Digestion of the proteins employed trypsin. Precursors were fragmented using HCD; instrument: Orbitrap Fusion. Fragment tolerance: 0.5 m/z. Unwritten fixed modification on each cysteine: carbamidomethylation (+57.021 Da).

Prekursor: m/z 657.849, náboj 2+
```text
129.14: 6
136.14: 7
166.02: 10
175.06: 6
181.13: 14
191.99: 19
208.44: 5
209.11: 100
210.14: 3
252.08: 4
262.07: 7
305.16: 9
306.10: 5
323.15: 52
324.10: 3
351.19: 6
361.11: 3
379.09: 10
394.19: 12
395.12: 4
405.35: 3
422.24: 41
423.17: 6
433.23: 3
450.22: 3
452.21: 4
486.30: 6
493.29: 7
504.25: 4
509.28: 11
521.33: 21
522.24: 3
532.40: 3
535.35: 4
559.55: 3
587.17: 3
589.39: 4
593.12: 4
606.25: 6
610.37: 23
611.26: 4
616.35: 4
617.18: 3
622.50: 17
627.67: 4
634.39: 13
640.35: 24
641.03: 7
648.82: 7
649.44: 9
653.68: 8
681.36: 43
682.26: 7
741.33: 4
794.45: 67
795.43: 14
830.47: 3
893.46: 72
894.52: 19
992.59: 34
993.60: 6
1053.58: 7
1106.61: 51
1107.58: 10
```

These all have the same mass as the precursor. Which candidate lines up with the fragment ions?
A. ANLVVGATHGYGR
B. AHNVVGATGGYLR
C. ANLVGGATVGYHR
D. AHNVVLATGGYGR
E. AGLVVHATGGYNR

(D)
Per candidate, the matched b and y ions number 5 for A, 11 for B, 3 for C, 17 for D and 6 for E.

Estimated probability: 0.99
Fragment assignments: 175.06: y1 +R | 452.21: y4 +GYG | 509.28: y5 +G | 610.37: y6 +T | 681.36: y7 +A | 794.45: y8 +L | 893.46: y9 +V | 992.59: y10 +V | 1106.61: y11 +N | 622.50: y12^2+ +H | 209.11: b2 +AH | 323.15: b3 +N | 422.24: b4 +V | 521.33: b5 +V | 634.39: b6 +L | 305.16: b3-18 | 405.35: b4-17 | 504.25: b5-17 | 616.35: b6-18 | 181.13: a2 | 394.19: a4 | 493.29: a5 | 136.14: Y immonium | 423.17: b4 isotope | 522.24: b5 isotope | 611.26: y6 isotope | 682.26: y7 isotope | 795.43: y8 isotope | 894.52: y9 isotope | 993.60: y10 isotope | 1107.58: y11 isotope